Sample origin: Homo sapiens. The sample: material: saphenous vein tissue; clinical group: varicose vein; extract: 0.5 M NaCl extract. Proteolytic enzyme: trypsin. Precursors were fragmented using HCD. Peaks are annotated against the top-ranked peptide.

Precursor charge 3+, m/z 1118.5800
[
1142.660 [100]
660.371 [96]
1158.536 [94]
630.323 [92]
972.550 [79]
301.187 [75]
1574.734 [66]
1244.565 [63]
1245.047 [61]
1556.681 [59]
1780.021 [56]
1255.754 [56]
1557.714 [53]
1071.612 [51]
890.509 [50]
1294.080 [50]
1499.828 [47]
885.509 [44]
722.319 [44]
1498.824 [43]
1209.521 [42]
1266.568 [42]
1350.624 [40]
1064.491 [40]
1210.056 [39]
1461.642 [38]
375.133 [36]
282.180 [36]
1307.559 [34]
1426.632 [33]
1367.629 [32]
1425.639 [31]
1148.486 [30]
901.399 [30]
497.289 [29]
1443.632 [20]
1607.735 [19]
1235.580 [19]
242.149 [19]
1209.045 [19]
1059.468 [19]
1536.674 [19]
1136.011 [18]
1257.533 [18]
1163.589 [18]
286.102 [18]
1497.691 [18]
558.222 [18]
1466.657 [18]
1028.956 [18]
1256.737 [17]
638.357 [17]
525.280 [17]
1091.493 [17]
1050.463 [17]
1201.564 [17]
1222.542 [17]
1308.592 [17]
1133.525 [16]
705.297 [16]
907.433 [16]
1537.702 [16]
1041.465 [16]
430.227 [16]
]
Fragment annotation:
mz,ion
1142.660,y11
660.371,y6
1158.536,b11
972.550,y9
1574.734,b15
1780.021,y17
1255.754,y12
1557.714,b15-NH3
1071.612,y10
890.509,y17++
1499.828,y14 isotope
885.509,y8
722.319,b14-H2O++
1498.824,y14
1461.642,b14
282.180,internal IPA
901.399,b8
1443.632,b14-H2O
242.149,internal ALG
1059.468,b10
525.280,internal PALGW
1041.465,b10-H2O
Proposed sequence: GSNMFNHLSAVSESIPALGWIAVSPKPGPYVK (90%)
Modifications: none; Calculated monoisotopic mass: 3352.7278 Da; Matched intensity: 46%; Bonds covered: 12 of 31; Protein match: Adenylyl cyclase-associated protein 2 (CAP2, P40123); Taxon: Homo sapiens; Precursor neutral mass: 3352.718 Da; Stretches of unproven order: G1-L8, S9-A10, S12-S14, P16-L18, G19-W20, P25-K26, P27-K32